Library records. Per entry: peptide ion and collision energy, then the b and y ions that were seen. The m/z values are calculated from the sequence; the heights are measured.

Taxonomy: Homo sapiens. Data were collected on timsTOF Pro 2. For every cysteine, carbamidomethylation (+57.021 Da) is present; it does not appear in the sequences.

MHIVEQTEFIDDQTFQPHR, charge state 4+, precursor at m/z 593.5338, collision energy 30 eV
peak 269.11 45.3 <b_2> | peak 382.19 66.7 <b_3> | peak 409.23 100.0 <y_3> | peak 481.26 30.8 <b_4> |
peak 672.32 23.5 <b_11++> | peak 684.36 36.7 <y_5> | peak 702.34 40.2 <y_11++> | peak 968.45 59.4 <b_8> |
peak 1028.49 55.6 <y_8> | peak 1228.60 75.6 <b_10>

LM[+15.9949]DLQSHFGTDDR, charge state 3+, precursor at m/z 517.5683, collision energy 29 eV
peak 290.15 31.9 <y_2> | peak 405.17 34.7 <y_3> | peak 424.19 47.6 <y_7++> | peak 531.73 48.3 <y_9++> |
peak 563.24 37.2 <y_5> | peak 588.28 100.0 <y_10++> | peak 617.30 47.9 <b_5> | peak 645.79 59.7 <y_11++> |
peak 704.33 53.1 <b_6> | peak 710.31 82.3 <y_6> | peak 719.31 45.8 <y_12++> | peak 934.40 51.4 <y_8>

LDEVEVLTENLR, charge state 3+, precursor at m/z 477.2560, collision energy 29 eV
peak 288.20 39.9 <y_2> | peak 358.16 46.6 <b_3> | peak 402.25 40.3 <y_3> | peak 457.23 46.6 <b_4> |
peak 531.29 39.9 <y_4> | peak 586.27 46.6 <b_5> | peak 632.34 100.0 <y_5> | peak 685.34 41.1 <b_6> |
peak 745.42 43.5 <y_6>

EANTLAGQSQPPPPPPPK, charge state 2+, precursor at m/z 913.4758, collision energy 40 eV
peak 416.18 32.8 <b_4> | peak 535.32 78.1 <y_5> | peak 600.30 100.0 <b_6> | peak 632.38 55.8 <y_6> |
peak 729.43 73.8 <y_7> | peak 785.38 57.4 <b_8> | peak 826.48 75.4 <y_8> | peak 872.41 38.8 <b_9> |
peak 1041.57 63.9 <y_10> | peak 1226.65 74.9 <y_12> | peak 1410.77 53.0 <y_14>

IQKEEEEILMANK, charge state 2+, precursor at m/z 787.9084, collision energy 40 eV
peak 332.19 29.9 <y_3> | peak 370.24 41.6 <b_3> | peak 463.23 36.2 <y_4> | peak 499.29 30.9 <b_4> |
peak 576.32 36.9 <y_5> | peak 628.33 39.9 <b_5> | peak 689.40 44.6 <y_6> | peak 757.37 20.8 <b_6> |
peak 818.44 100.0 <y_7> | peak 947.49 24.2 <y_8> | peak 999.50 29.2 <b_8> | peak 1076.53 27.9 <y_9> |
peak 1112.58 62.7 <b_9> | peak 1333.67 70.8 <y_11>

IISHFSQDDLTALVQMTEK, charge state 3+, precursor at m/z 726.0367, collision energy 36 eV
peak 276.16 70.1 <y_2> | peak 377.20 71.7 <y_3> | peak 464.73 100.0 <b_8++> | peak 508.24 35.3 <y_4> |
peak 510.77 51.7 <y_9++> | peak 522.24 56.5 <b_9++> | peak 578.79 46.3 <b_10++> | peak 629.31 44.7 <b_11++> |
peak 636.30 59.8 <y_5> | peak 664.83 80.8 <b_12++> | peak 685.37 41.4 <b_6> | peak 721.37 43.4 <b_13++> |
peak 735.37 55.8 <y_6> | peak 813.43 38.9 <b_7> | peak 848.45 70.5 <y_7> | peak 919.49 70.1 <y_8> |
peak 928.45 46.3 <b_8> | peak 950.98 32.8 <b_17++> | peak 1020.54 32.4 <y_9> | peak 1043.48 39.4 <b_9> |
peak 1156.56 39.4 <b_10> | peak 1257.61 32.4 <b_11> | peak 1328.65 21.3 <b_12>

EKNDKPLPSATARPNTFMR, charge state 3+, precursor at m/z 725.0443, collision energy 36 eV
peak 487.21 58.3 <b_4> | peak 582.80 100.0 <y_10++> | peak 615.31 94.5 <b_5> | peak 626.83 56.1 <b_12++> |
peak 674.84 89.0 <y_12++> | peak 712.36 57.7 <b_6> | peak 779.91 68.1 <y_14++> | peak 843.96 73.6 <y_15++> |
peak 901.47 86.3 <y_16++> | peak 958.49 73.6 <y_17++> | peak 1000.01 67.6 <b_18++>

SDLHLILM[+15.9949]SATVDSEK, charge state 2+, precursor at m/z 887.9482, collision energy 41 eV
peak 363.19 60.3 <y_3> | peak 453.21 100.0 <b_4> | peak 478.21 67.1 <y_4> | peak 566.29 81.9 <b_5> |
peak 577.28 53.9 <y_5> | peak 679.38 46.6 <b_6> | peak 749.37 55.4 <y_7> | peak 792.46 49.5 <b_7> |
peak 836.40 29.9 <y_8> | peak 939.50 65.2 <b_8> | peak 983.43 43.1 <y_9> | peak 1096.52 67.1 <y_10> |
peak 1097.57 37.7 <b_10> | peak 1322.69 59.3 <y_12>

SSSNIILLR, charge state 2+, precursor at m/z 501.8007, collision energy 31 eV
peak 288.20 57.7 <y_2> | peak 376.15 36.1 <b_4> | peak 401.29 92.3 <y_3> | peak 514.37 60.5 <y_4> |
peak 602.31 44.1 <b_6> | peak 627.46 100.0 <y_5> | peak 715.40 26.0 <b_7>

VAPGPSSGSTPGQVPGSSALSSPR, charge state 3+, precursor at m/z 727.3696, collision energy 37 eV
peak 359.20 26.0 <y_7++> | peak 431.22 32.5 <y_9++> | peak 446.24 20.9 <y_4> | peak 479.75 69.6 <y_10++> |
peak 529.29 23.2 <y_11++> | peak 559.32 24.1 <y_5> | peak 596.30 13.0 <b_7> | peak 630.36 19.7 <y_6> |
peak 653.33 30.6 <b_8> | peak 670.35 35.5 <y_14++> | peak 717.39 32.5 <y_7> | peak 804.42 17.4 <y_8> |
peak 841.41 39.0 <b_10> | peak 861.44 31.1 <y_9> | peak 958.50 100.0 <y_10> | peak 995.48 42.5 <b_12> |
peak 1005.50 34.1 <y_22++> | peak 1057.56 34.6 <y_11> | peak 1123.54 32.9 <b_13> | peak 1185.62 8.4 <y_12> |
peak 1222.61 20.0 <b_14>

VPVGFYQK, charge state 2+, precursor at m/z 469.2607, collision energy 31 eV
peak 438.23 88.2 <y_3> | peak 642.32 52.8 <y_5> | peak 663.35 93.8 <b_6> | peak 741.39 18.1 <y_6> |
peak 791.41 100.0 <b_7> | peak 838.45 25.7 <y_7>

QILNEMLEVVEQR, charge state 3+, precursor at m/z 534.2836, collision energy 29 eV
peak 531.29 67.5 <y_4> | peak 630.36 91.7 <y_5> | peak 729.36 67.5 <b_6> | peak 759.40 100.0 <y_6> |
peak 872.48 54.8 <y_7>